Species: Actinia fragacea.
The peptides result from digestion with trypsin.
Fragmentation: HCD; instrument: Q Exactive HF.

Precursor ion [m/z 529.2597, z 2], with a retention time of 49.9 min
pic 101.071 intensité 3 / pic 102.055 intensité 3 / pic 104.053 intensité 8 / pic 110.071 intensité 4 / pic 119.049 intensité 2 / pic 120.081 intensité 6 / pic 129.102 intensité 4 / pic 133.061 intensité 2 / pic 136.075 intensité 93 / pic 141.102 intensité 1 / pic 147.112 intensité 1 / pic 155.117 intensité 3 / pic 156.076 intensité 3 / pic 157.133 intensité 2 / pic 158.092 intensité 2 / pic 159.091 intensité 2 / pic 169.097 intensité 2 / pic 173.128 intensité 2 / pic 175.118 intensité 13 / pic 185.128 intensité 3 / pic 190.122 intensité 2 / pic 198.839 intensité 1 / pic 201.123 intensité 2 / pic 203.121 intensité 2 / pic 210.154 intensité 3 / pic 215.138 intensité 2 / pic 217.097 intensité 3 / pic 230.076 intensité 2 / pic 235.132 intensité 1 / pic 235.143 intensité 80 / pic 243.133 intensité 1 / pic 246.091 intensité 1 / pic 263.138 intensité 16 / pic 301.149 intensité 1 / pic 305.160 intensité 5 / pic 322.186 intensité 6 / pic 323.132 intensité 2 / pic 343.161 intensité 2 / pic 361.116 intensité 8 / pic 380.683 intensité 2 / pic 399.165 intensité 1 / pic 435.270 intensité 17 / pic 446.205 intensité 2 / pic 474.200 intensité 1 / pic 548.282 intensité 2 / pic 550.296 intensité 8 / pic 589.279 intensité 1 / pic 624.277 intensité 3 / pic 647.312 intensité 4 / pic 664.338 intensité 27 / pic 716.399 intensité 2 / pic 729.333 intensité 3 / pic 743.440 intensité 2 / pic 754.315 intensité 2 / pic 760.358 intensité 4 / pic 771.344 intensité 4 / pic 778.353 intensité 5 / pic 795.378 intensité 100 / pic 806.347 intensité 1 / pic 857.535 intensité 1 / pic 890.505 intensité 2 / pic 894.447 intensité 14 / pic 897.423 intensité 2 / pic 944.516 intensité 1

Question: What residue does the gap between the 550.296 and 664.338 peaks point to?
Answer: The residue mass of asparagine (N) is 114.043, which matches the gap of 114.042.

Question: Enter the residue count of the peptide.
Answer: 8 amino acid residues.

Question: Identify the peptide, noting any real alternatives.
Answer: YVMNDIFR
Confidence: 99%

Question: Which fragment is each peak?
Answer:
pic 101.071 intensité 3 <unassigned> / pic 102.055 intensité 3 <unassigned> / pic 104.053 intensité 8 <imm. M> / pic 110.071 intensité 4 <unassigned> / pic 119.049 intensité 2 <unassigned> / pic 120.081 intensité 6 <imm. F> / pic 129.102 intensité 4 <unassigned> / pic 133.061 intensité 2 <unassigned> / pic 136.075 intensité 93 <imm. Y> / pic 141.102 intensité 1 <unassigned> / pic 147.112 intensité 1 <unassigned> / pic 155.117 intensité 3 <unassigned> / pic 156.076 intensité 3 <unassigned> / pic 157.133 intensité 2 <unassigned> / pic 158.092 intensité 2 <y1-17> / pic 159.091 intensité 2 <unassigned> / pic 169.097 intensité 2 <unassigned> / pic 173.128 intensité 2 <unassigned> / pic 175.118 intensité 13 <y1> / pic 185.128 intensité 3 <unassigned> / pic 190.122 intensité 2 <unassigned> / pic 198.839 intensité 1 <unassigned> / pic 201.123 intensité 2 <unassigned> / pic 203.121 intensité 2 <unassigned> / pic 210.154 intensité 3 <unassigned> / pic 215.138 intensité 2 <unassigned> / pic 217.097 intensité 3 <unassigned> / pic 230.076 intensité 2 <int ND> / pic 235.132 intensité 1 <unassigned> / pic 235.143 intensité 80 <a2> / pic 243.133 intensité 1 <unassigned> / pic 246.091 intensité 1 <int MN> / pic 263.138 intensité 16 <b2> / pic 301.149 intensité 1 <unassigned> / pic 305.160 intensité 5 <y2-17> / pic 322.186 intensité 6 <y2> / pic 323.132 intensité 2 <unassigned> / pic 343.161 intensité 2 <int NDI> / pic 361.116 intensité 8 <int MND> / pic 380.683 intensité 2 <unassigned> / pic 399.165 intensité 1 <unassigned> / pic 435.270 intensité 17 <y3> / pic 446.205 intensité 2 <unassigned> / pic 474.200 intensité 1 <int MNDI> / pic 548.282 intensité 2 <unassigned> / pic 550.296 intensité 8 <y4> / pic 589.279 intensité 1 <unassigned> / pic 624.277 intensité 3 <unassigned> / pic 647.312 intensité 4 <y5-17> / pic 664.338 intensité 27 <y5> / pic 716.399 intensité 2 <unassigned> / pic 729.333 intensité 3 <unassigned> / pic 743.440 intensité 2 <unassigned> / pic 754.315 intensité 2 <unassigned> / pic 760.358 intensité 4 <unassigned> / pic 771.344 intensité 4 <unassigned> / pic 778.353 intensité 5 <y6-17> / pic 795.378 intensité 100 <y6> / pic 806.347 intensité 1 <unassigned> / pic 857.535 intensité 1 <unassigned> / pic 890.505 intensité 2 <unassigned> / pic 894.447 intensité 14 <y7> / pic 897.423 intensité 2 <unassigned> / pic 944.516 intensité 1 <unassigned>

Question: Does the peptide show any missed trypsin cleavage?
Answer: No, none.

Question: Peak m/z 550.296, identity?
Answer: Peak at m/z 550.296, assigned y4: the last 4 residues (DIFR), charge 1+.